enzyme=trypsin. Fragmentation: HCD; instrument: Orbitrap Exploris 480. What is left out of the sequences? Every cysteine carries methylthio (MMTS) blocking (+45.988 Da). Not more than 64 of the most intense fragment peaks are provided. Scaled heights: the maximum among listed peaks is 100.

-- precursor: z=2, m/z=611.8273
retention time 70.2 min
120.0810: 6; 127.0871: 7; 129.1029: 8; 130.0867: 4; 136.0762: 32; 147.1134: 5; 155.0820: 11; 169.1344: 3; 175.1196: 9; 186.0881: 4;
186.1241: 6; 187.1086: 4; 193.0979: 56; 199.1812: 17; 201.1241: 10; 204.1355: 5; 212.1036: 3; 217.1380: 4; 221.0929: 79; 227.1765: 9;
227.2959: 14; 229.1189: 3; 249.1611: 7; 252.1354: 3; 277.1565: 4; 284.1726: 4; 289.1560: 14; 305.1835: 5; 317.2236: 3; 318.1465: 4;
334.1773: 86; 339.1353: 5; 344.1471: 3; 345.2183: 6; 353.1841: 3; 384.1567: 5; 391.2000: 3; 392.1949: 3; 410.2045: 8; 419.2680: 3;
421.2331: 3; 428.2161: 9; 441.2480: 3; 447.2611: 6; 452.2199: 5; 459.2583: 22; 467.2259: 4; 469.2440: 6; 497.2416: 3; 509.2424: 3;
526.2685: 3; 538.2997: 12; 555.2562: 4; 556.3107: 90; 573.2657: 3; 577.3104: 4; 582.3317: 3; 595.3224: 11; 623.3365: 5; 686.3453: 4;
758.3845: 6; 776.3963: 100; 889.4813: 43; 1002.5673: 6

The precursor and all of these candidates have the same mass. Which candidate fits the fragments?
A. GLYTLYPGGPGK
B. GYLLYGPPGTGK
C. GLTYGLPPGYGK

GYLLYGPPGTGK, choice B.

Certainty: 99%
Labelled peaks:
147.1134  y1
204.1355  y2
305.1835  y3
459.2583  y5
556.3107  y6
776.3963  y8
889.4813  y9
1002.5673  y10
221.0929  b2
334.1773  b3
447.2611  b4
129.1029  y1-H2O
130.0867  y1-NH3
186.1241  y2-H2O
187.1086  y2-NH3
441.2480  y5-H2O
538.2997  y6-H2O
595.3224  y7-H2O
758.3845  y8-H2O
193.0979  a2
419.2680  a4
127.0871  int(GP-CO)
155.0820  int(GP)
199.1812  int(LL-CO)
227.1765  int(LL)
249.1611  int(YL-CO)
252.1354  int(GPP)
277.1565  int(YL)
318.1465  int(YGP)
353.1841  int(PPGT)
410.2045  int(PPGTG)
136.0762  Imm-Y